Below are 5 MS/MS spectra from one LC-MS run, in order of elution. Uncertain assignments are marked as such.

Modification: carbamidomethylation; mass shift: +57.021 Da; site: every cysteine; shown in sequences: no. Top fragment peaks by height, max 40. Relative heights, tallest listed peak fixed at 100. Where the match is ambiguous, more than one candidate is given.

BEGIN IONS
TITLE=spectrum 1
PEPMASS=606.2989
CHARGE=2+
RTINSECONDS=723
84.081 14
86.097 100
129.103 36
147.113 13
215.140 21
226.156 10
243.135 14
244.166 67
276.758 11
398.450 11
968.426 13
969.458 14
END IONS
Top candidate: IEDDKTHEPK [strong]
Modified residues: none
Chemical formula: C51H82N14O20
Calculated mass: 1210.5830 Da
Mass error: +0.2 ppm
Ion assignments:
imm(L/I): 86.097
y2: 244.166
y1-H2O: 129.103
a2: 215.140
b2: 243.135
y8: 969.458
imm(K-NH3): 84.081
b8: 968.426
y1: 147.113
y2-H2O: 226.156

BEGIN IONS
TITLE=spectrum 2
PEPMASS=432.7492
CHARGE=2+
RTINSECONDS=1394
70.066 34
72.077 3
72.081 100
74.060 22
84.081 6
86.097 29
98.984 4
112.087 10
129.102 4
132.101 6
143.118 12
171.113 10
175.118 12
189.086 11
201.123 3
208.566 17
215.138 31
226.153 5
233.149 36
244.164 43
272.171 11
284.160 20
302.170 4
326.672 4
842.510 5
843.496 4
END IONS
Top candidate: not identified

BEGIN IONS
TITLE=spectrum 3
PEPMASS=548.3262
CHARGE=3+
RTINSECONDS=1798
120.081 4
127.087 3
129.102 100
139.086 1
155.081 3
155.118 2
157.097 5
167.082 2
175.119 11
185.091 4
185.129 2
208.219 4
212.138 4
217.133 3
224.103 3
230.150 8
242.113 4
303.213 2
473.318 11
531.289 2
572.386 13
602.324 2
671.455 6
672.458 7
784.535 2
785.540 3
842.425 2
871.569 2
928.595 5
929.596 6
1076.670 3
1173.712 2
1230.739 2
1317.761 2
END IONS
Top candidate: TKPSGPFGSLVVGIKR [very strong]
Modified residues: none
Chemical formula: C75H127N21O20
Calculated mass: 1641.9566 Da
Mass error: +0.1 ppm
Ion assignments:
y5: 572.386
y1: 175.119
y4: 473.318
b2: 230.150
y6: 671.455
y9 isotope: 929.596
y9: 928.595
internal PSG: 242.113
b2-H2O: 212.138
imm(F): 120.081
internal PSG-H2O: 224.103
y2: 303.213
y7: 784.535
y8: 871.569

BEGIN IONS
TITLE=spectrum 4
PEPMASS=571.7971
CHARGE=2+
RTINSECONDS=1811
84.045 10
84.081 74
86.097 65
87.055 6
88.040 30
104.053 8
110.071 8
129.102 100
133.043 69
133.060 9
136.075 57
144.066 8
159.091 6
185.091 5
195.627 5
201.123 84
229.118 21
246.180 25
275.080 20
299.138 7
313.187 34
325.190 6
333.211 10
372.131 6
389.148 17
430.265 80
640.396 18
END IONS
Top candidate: DLCNPLPSKV [very strong]
Modified residues: only the fixed ones
Chemical formula: C49H83N13O16S
Calculated mass: 1141.5801 Da
Mass error: -0.4 ppm
Ion assignments:
a2: 201.123
y4: 430.265
imm(K-NH3): 84.081
imm(C(cam)): 133.043
imm(L/I): 86.097
internal PSK: 313.187
a1: 88.040
y2: 246.180
b2: 229.118
internal CN: 275.080
y6: 640.396
b3: 389.148
y3: 333.211
imm(N): 87.055
internal CNP: 372.131
internal PS: 185.091

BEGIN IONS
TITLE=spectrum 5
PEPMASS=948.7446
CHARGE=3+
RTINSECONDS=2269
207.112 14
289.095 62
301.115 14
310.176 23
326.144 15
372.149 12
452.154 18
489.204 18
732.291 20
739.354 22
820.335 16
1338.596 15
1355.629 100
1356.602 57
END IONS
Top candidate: ADDGQAYVFCQYAPGGNYQDQSVYK [weak]
Ion assignments:
y12: 1355.629
internal CQ: 289.095
y2: 310.176
y6: 739.354
b8: 820.335
internal PGGN: 326.144
y12-NH3: 1338.596
internal DGQ: 301.115
internal QDQ: 372.149

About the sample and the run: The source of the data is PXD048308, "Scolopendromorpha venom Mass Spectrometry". Whole venoms from individual scolopendromorph centipedes were digested with trypsin and analysed by LC-MS/MS to characterise venom protein composition. Each individual venom sample was injected in technical triplicate, with spiked E. coli protein standards for label-free quantification. About 5 ug whole venom digested with an all-in-one trypsin kit, spiked with digested E. coli standard proteins; nanoLC C18 60 min gradient, Q Exactive HF data-dependent top-20 HCD, positive mode. Sample conditions: organism: Hemiscolopendra marginata; material: whole venom; extract: tryptic digest with spiked E. coli protein standards. Proteolysis was carried out with trypsin. The instrument used was Q Exactive HF.